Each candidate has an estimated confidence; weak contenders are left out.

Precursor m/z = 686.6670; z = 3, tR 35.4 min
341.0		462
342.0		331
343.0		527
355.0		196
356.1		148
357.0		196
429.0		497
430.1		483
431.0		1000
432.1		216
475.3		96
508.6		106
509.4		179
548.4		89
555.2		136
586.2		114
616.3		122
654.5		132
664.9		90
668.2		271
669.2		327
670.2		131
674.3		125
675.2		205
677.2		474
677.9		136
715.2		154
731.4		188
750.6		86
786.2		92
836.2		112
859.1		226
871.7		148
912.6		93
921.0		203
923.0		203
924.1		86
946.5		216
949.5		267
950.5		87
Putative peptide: GGQVADHGNIYSQDGELVAK, 99%
Molecular formula: C87H136N26O32; Theoretical neutral mass: 2056.9814 Da; Explained intensity: 25%; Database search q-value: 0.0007; Observed mass: 2056.979 Da
Assigned peaks: 616.3 y6, 731.4 y7, 946.5 y9, 555.2 y10^2+, 669.2 y12^2+, 836.2 b9, 949.5 b10, 475.3 b10^2+, 750.6 b15^2+, 871.7 b17^2+, 921.0 b18^2+, 859.1 y16^2+ or y8, 950.5 b10 iso1

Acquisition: Peptides were generated by digestion with trypsin. Instrument used: LTQ Orbitrap Velos. Fragmentation used: CID. Low-resolution MS/MS; allow 0.5 m/z on fragment masses.